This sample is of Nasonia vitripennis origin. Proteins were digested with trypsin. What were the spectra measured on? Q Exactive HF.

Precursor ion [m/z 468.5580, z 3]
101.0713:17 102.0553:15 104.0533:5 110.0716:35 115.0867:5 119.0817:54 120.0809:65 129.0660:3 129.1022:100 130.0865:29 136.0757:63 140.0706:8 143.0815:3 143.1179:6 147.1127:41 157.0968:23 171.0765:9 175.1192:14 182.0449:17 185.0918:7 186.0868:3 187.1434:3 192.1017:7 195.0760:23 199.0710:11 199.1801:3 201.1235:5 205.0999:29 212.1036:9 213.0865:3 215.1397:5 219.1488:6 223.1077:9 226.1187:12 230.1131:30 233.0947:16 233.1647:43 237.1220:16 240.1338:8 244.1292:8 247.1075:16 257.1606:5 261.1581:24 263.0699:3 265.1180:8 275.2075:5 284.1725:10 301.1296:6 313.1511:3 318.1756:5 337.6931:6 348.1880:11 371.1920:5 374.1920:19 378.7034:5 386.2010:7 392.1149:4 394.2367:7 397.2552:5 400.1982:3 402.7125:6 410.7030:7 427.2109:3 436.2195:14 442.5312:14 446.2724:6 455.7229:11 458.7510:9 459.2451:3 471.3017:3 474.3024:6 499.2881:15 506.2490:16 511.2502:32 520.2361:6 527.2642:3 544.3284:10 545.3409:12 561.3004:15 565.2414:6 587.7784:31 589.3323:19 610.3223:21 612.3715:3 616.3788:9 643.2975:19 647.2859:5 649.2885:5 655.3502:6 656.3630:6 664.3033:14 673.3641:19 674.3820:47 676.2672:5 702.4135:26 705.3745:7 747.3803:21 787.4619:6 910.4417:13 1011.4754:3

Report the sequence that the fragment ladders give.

Precursor at m/z 468.5580 and 3+, hence neutral mass 1402.652 Da.

y ions read from the C-terminal end; the starting point is water plus a proton (19.018):
y1 147.1127: +128.0949 = K
y2 261.1581: +114.0454 = N
y3 348.1880: +87.0299 = S
y4 511.2502: +163.0622 = Y
y5 610.3223: +99.0721 = V
y6 747.3803: +137.0580 = H
y7 910.4417: +163.0614 = Y
Interval from the last y ion to the full peptide (MH+): 493.22 = residues not identified by this step

These steps get as far as (493.22 Da)YHVYSNK, leaving the gaps open.

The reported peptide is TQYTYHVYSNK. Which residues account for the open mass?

493.22 = TQYT (calculated 493.217)
Peptide mass: 1402.652 Da (calculated).

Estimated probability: 99%
Peaks accounted for:
129.1022 → y1-18
136.0757 → imm(Y)
147.1127 → y1
110.0716 → imm(H)
511.2502 → y4
587.7784 → y9^2
230.1131 → b2
130.0865 → y1-17
261.1581 → y2
610.3223 → y5
747.3803 → y6
643.2975 → y10-17^2
374.1920 → y6^2
101.0713 → imm(Q)
506.2490 → y8^2
910.4417 → y7
348.1880 → y3
455.7229 → y7^2
212.1036 → b2-18
244.1292 → y2-17
565.2414 → int. YTYH
520.2361 → b8-17^2
213.0865 → b2-17
400.1982 → int. YHV